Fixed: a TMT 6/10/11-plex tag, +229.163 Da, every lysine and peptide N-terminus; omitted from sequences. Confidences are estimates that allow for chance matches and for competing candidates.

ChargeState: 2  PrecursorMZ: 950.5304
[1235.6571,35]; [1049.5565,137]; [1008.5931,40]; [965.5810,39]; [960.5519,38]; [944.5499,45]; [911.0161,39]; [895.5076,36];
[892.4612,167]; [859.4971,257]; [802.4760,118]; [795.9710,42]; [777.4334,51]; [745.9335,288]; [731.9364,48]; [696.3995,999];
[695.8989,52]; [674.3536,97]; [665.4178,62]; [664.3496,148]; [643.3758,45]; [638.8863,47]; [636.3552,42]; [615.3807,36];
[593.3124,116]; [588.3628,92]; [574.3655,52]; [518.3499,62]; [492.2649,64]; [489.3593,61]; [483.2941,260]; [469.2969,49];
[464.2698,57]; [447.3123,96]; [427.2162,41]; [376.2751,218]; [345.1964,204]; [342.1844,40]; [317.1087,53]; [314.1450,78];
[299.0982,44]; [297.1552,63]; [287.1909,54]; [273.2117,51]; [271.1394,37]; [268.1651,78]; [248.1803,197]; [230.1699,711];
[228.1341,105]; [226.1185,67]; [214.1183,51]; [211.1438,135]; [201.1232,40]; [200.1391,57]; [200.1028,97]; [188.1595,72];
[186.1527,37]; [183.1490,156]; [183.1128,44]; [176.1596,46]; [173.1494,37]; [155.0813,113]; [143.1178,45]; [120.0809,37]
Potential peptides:
  DFTAIDLTEFAAK: 90%
PTMs: only the fixed ones
Molecular formula: C82[13C]8H140N16[15N]2O26
Monoisotopic mass: 1899.0395 Da
Matched intensity: 31%
Backbone bonds with an ion: 11 of 12
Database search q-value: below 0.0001
Species: Equus caballus
Measured neutral mass: 1899.046 Da
Ions assigned:
230.1699	intact tag
376.2751	y1
345.1964	b1
892.4612	b6
664.3496	b4
593.3124	b3
447.3123	y2
492.2649	b2
665.4178	y4
518.3499	y3
464.2698	a2
777.4334	b5
636.3552	a4
1008.5931	y7
120.0809	Imm-F
895.5076	y6

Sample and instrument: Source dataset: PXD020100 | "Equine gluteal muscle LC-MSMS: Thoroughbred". Sampled organism(s): Equus caballus. Conditions of this sample: strain: Thoroughbred; material: gluteus medius muscle; mixed groups: 5 RER-susceptible and 5 control horses in one TMT11 multiplex. Digested with trypsin. The experiment used Q Exactive HF as its mass spectrometer.